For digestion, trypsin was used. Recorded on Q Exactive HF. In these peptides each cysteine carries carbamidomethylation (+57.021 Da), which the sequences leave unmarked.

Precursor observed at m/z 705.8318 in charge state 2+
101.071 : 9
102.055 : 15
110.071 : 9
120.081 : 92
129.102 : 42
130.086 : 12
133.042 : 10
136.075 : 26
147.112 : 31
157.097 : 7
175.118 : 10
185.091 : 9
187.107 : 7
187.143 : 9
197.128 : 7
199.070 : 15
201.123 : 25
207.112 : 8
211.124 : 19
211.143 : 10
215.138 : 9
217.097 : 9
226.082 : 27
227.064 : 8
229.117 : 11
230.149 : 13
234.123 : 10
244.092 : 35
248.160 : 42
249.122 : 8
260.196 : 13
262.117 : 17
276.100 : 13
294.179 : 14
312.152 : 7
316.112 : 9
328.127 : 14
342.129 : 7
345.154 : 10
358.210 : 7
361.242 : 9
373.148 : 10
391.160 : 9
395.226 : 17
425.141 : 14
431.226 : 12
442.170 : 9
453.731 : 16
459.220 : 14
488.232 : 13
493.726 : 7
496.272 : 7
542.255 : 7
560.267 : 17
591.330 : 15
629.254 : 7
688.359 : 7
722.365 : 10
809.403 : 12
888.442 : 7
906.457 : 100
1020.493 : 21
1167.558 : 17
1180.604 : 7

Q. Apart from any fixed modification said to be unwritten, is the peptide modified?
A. No, there is none to report.

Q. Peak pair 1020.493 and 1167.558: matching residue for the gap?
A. Gap 147.065: phenylalanine (F), residue mass 147.068.

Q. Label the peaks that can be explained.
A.
- 906.457: y8
- 120.081: immonium F
- 129.102: y1-H2O
- 244.092: b2
- 147.112: y1
- 226.082: b2-H2O
- 1020.493: y9
- 262.117: internal NF
- 1167.558: y10
- 453.731: y8^2+
- 102.055: a1
- 591.330: y5
- 260.196: y2
- 809.403: y7
- 130.086: y1-NH3
- 722.365: y6
- 234.123: internal NF-CO
- 373.148: b3-H2O
- 185.091: internal PS
- 187.143: internal TL-CO
- 215.138: internal TL
- 361.242: y3
- 391.160: b3
- 227.064: b2-NH3
- 197.128: internal TL-H2O
- 888.442: y8-H2O
- 157.097: internal PS-CO

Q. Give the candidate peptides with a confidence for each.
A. ENFNPSMTETLK
Assignment confidence: 0.99
Next best: none close

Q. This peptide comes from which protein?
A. Tudor domain-containing protein 7-like isoform X1 (LOC116305116, A0A6P8IY85, Actinia tenebrosa), residues 465 to 476.